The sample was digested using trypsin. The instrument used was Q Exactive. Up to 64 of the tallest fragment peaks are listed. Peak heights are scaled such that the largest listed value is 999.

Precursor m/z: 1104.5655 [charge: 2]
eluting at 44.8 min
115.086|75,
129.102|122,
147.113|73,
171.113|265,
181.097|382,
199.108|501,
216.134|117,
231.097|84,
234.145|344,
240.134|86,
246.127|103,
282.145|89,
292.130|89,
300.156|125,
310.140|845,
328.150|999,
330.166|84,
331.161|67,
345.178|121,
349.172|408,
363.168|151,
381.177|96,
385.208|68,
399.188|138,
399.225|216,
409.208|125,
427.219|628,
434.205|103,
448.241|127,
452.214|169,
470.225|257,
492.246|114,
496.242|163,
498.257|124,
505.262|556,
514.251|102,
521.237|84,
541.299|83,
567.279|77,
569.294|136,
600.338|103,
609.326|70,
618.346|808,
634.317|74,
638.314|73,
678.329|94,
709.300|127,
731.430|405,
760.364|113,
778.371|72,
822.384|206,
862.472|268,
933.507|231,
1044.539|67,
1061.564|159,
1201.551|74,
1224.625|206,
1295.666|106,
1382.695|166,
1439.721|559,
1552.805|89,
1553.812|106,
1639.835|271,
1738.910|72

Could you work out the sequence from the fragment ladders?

The 2+ precursor ion, m/z 1104.5655, has neutral mass 2207.116 Da.

y ladder, starting at 19.018 for water plus a proton, read from the C-terminus:
y1 147.113: +128.095 = K
y2 234.145: +87.032 = S
y3 349.172: +115.027 = D
y4 448.241: +99.069 = V
y5 505.262: +57.021 = G
y6 618.346: +113.084 = L/I
y7 731.430: +113.084 = L/I
y8 862.472: +131.042 = M
y9 933.507: +71.035 = A
y10 1061.564: +128.057 = Q
y11 1224.625: +163.061 = Y
y12 1295.666: +71.041 = A
y13 1382.695: +87.029 = S
y14 1439.721: +57.026 = G
y15 1552.805: +113.084 = L/I
y16 1639.835: +87.030 = S
y17 1738.910: +99.075 = V
Remaining mass between the last y ion and MH+: 469.21 = an unread stretch

b ions read from the N-terminal end; the starting point is a proton (1.007):
b 240.134: +239.127 = an unread stretch
b 470.225: +230.091 = a gap that fits E + T, or M + V (order open)
b 569.294: +99.069 = V

From these steps alone: <gap 239.127><gap 230.091>VSLGSAYQAMLLGVDSK. I and L are not distinguished.

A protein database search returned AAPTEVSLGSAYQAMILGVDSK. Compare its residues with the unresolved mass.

239.127: AAP, 239.127 by calculation
230.091: TE, 230.090 by calculation
The whole peptide comes to 2207.114 Da, against 2207.116 measured.

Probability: 0.99
Peak annotations:
* 328.150 = PTE internal
* 310.140 = PTE-H2O internal
* 618.346 = y6
* 427.219 = PTEV internal
* 1439.721 = y14
* 505.262 = y5
* 199.108 = PT internal
* 349.172 = y3
* 731.430 = y7
* 181.097 = PT-H2O internal
* 234.145 = y2
* 1639.835 = y16
* 862.472 = y8
* 171.113 = LG internal
* 470.225 = b5
* 933.507 = y9
* 1224.625 = y11
* 452.214 = b5-H2O
* 1382.695 = y13
* 1061.564 = y10
* 363.168 = AYQ internal
* 399.188 = APTE internal
* 569.294 = b6
* 448.241 = y4
* 129.102 = y1-H2O
* 345.178 = SLGS internal
* 216.134 = y2-H2O
* 1295.666 = y12
* 1553.812 = y15 13C
* 434.205 = AYQA internal
* 600.338 = y6-H2O
* 514.251 = PTEVS internal
* 1552.805 = y15
* 292.130 = YQ internal
* 240.134 = b3
* 231.097 = TE internal
* 330.166 = TEV internal
* 541.299 = a6
* 115.086 = a2
* 147.113 = y1
* 638.314 = b7-H2O
* 1738.910 = y17
* 385.208 = LGVD internal
* 331.161 = y3-H2O
* 1044.539 = y10-NH3